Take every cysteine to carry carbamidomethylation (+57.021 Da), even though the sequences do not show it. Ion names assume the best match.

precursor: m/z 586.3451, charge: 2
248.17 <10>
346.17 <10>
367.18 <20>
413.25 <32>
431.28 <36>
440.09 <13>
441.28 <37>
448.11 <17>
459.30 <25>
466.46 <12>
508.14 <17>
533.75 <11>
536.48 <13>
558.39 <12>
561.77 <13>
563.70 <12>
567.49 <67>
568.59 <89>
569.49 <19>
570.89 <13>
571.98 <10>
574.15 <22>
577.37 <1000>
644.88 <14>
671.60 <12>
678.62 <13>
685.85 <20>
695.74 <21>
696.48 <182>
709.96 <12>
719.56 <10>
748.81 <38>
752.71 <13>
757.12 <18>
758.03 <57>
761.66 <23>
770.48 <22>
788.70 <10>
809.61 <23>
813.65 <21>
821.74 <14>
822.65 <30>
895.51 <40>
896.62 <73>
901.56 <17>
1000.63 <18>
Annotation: y5 at 567.49; y6 at 696.48; y7 at 809.61; y8 at 896.62; b4-NH3 at 459.30; parent-H2O++ at 577.37
Sequences that fit:
1. QFSIETVIVK(+8.01) (99%)
PTMs: a heavy SILAC label on K10
Molecular formula: C48[13C]6H90N10[15N]2O16
Calculated mass: 1170.6740 Da
Share of listed intensity explained: 62%
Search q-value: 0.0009
Protein match: Glyoxalase-like domain-containing protein (NWMN_2164, A0A0H3K9Z4)
Taxon: Staphylococcus aureus
Precursor neutral mass: 1170.676 Da
Order not shown by the fragments: Q1-F2, T6-K10

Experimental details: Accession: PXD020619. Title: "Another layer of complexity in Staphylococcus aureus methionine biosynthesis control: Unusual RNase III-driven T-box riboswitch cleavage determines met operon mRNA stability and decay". Sample from Staphylococcus aureus subsp. aureus str. Newman. Cleavage enzyme: trypsin. For these spectra the fragmentation method was CID. Fragment masses are of low resolution, good to about 0.5 m/z.